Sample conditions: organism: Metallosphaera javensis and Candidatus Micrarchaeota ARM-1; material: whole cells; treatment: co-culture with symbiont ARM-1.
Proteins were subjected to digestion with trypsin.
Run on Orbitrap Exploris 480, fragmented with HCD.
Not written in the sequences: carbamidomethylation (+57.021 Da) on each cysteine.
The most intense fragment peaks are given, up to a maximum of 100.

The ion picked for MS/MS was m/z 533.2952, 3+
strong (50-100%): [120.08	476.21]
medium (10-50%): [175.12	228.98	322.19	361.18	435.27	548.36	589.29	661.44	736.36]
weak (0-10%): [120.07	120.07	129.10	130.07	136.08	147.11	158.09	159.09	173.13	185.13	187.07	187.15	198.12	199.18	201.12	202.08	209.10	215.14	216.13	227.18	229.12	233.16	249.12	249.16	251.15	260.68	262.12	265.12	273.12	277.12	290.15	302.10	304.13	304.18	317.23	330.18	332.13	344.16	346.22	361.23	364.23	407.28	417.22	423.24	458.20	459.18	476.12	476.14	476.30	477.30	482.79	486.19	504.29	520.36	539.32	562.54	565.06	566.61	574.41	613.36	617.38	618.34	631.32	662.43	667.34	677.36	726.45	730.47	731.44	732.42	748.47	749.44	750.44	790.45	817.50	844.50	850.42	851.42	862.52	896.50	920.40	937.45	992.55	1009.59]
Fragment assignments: 175.12 is y1 +R, 290.15 is y2 +D, 361.18 is y3 +A, 476.21 is y4 +D, 589.29 is y5 +I, 736.36 is y6 +F, 850.42 is y7 +N, 937.45 is y8 +S, 185.13 is b2 +LA, 322.19 is b3 +H, 435.27 is b4 +L, 548.36 is b5 +I, 661.44 is b6 +I, 748.47 is b7 +S, 862.52 is b8 +N, 1009.59 is b9 +F, 158.09 is y1-NH3, 273.12 is y2-NH3, 344.16 is y3-NH3, 458.20 is y4-H2O, 459.18 is y4-NH3, 920.40 is y8-NH3, 304.18 is b3-H2O, 730.47 is b7-H2O, 844.50 is b8-H2O, 423.24 is b8-NH3++, 992.55 is b9-NH3, 407.28 is a4, 520.36 is a5, 173.13 is int(IS-CO), 187.07 is int(DA), 199.18 is int(LI-CO), 201.12 is int(IS), 202.08 is int(SN), 209.10 is int(AH), 227.18 is int(LI), 229.12 is int(ID), 251.15 is int(HL), 262.12 is int(NF), 302.10 is int(DAD), 364.23 is int(HLI), 120.08 is imm F, 851.42 is y7 isotope
Suggested sequence: LAHLIISNFIDADR [99%]
Elemental formula: C72H116N20O21; Theoretical neutral mass: 1596.8624 Da; Precursor mass error: +0.9 ppm; Matched intensity: 78%; Backbone bonds with an ion: 12 of 13; Neutral mass: 1596.864 Da; Residues whose order the peaks leave open: L1-A2